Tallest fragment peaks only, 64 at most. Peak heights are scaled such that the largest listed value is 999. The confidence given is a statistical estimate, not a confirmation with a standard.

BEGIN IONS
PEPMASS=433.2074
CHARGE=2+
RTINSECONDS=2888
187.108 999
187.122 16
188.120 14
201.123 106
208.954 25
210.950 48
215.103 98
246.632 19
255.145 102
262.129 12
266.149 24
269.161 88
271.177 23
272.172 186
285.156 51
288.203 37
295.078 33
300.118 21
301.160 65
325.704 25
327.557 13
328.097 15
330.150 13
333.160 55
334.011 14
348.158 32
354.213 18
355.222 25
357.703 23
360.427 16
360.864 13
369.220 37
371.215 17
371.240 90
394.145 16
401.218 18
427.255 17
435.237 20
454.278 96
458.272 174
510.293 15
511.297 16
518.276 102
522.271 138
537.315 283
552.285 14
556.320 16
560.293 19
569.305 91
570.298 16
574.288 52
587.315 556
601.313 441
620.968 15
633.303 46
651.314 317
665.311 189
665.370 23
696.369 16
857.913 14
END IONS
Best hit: DVESM(+15.99)IR
Posterior probability: 99%
Share of listed intensity explained: 47%
Bonds covered: 4 of 6
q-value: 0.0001
Protein: ATP-dependent protease ATPase subunit HslU (hslU, Q8KD63)
Position in protein: 111-117
Organism: Chlorobaculum tepidum
Stretches of unproven order: D1-V2, I6-R7
What each peak is: 288.203 y2 | 435.237 y3 | 522.271 y4 | 651.314 y5 | 215.103 b2 | 271.177 y2-NH3 | 458.272 y4-CH4SO | 587.315 y5-CH4SO | 633.303 y5-H2O | 187.108 a2
Another precursor seems to contribute: SIM(+15.99)M(+15.99)VPR, 2+, precursor 433.22. Ions: 201.123 b2 | 272.172 y2 | 348.158 b3 | 371.240 y3 | 518.276 y4 | 665.311 y5

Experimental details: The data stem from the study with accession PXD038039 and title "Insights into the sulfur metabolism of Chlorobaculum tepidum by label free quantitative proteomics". Origin (species): Chlorobaculum tepidum TLS. Conditions of this sample: material: whole cell lysate; time: 20 hours post incubation. Peptides were produced with trypsin as the protease. Fragmentation by HCD.